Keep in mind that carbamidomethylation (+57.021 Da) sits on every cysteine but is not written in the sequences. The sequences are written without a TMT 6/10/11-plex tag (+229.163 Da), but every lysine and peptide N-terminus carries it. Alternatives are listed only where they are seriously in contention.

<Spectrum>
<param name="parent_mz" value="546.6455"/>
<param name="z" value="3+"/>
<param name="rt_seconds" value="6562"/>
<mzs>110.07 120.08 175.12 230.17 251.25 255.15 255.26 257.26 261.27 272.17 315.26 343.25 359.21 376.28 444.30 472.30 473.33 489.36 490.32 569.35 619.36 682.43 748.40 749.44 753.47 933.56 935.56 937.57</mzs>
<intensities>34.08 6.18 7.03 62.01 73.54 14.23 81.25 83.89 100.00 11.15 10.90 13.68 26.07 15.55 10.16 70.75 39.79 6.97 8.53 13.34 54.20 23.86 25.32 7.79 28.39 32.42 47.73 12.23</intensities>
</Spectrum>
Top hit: EIPIAHETFVPR - confident
Modifications: only the fixed ones | Elemental formula: C73[13C]4H121N18[15N]O20 | Share of listed intensity explained: 38% | Measured neutral mass: 1636.915 Da | Order taken from the database: T8-V10
Assigned peaks: {"120.08": "immonium F", "175.12": "y1", "230.17": "intact tag", "255.15": "y2-NH3", "272.17": "y2", "359.21": "b1", "444.30": "a2", "472.30": "b2", "569.35": "b3", "619.36": "y5", "682.43": "b4", "748.40": "y6", "753.47": "b5"}

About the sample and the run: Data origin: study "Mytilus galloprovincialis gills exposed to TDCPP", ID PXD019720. Derived from Mytilus galloprovincialis. The sample: run type: fraction series; material: gills; mixed conditions: control, solvent control (acetone) and TDCPP 10 µg/L at 7 and 28 days; extract: high pH reversed-phase peptide fraction; fraction: fraction 6. The digest was prepared with trypsin. Which instrument? LTQ Orbitrap Elite.